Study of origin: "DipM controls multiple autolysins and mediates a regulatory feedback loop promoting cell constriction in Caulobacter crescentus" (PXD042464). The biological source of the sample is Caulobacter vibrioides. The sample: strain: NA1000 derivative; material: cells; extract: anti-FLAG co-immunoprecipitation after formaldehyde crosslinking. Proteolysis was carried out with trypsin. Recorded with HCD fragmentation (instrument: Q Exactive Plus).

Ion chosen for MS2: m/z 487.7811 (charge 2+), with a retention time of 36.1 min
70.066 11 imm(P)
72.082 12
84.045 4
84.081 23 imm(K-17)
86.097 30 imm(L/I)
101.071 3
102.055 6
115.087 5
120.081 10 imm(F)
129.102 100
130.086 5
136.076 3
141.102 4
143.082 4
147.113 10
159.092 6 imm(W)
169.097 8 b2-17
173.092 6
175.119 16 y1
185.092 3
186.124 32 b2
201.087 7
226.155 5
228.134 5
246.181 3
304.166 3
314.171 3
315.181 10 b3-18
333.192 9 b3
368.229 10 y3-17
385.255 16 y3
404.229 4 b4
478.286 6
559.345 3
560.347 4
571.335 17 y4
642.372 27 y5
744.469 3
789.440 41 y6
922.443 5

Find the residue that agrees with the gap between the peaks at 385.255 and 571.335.
The gap comes to 186.080. The residue that fits is tryptophan (W), residue mass 186.079.

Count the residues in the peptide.
Residues: 8.

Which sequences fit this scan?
{"GKFAWPLR": 0.99}

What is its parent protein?
Cell division protein DipM (dipM, A0A0H3C9Q9), residues 480 to 487.